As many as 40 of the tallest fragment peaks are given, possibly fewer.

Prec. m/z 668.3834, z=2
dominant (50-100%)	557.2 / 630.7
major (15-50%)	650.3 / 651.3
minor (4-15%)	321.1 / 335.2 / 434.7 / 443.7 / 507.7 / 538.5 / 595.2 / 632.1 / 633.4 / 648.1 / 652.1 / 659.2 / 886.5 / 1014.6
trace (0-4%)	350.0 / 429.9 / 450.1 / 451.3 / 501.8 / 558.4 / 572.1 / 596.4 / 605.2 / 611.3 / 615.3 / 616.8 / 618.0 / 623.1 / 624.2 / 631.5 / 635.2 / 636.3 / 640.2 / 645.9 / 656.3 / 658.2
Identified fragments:
m/z 450.1: y4
m/z 886.5: b6
m/z 1014.6: b7 +Q
m/z 659.2: precursor-H2O²⁺
Best candidate: (tmtpro)-GPLQSVQVFG - 85%
PTMs: a TMTpro tag on the N-terminus
Elemental formula: C55[13C]7H99N13[15N]2O17
Precursor error: +0.3 ppm
Bond coverage: 2 of 9
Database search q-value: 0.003
From protein: Small ribosomal subunit protein uS9 (RPS16, P62249)
Protein's organism: Homo sapiens
Measured neutral mass: 1334.752 Da
Cleavage: one end was not made by the enzyme
Order not fixed by the main ion series: G1-V6, V8-G10

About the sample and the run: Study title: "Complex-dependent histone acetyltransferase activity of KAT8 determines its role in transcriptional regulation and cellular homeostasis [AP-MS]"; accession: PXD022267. The sample was sourced from Homo sapiens. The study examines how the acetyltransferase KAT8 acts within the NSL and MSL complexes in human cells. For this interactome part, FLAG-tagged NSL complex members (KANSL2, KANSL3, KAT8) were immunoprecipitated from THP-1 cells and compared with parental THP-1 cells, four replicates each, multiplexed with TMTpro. Conditions of this sample: strain: THP-1; material: cells, anti-FLAG immunoprecipitate; treatment: anti-FLAG pull-down; mixed bait: parental, FLAG-KANSL2, FLAG-KANSL3, FLAG-KAT8. Proteolysis was carried out with trypsin. Measured on Orbitrap Fusion Lumos (CID). Fragment masses are of low resolution, good to about 0.5 m/z.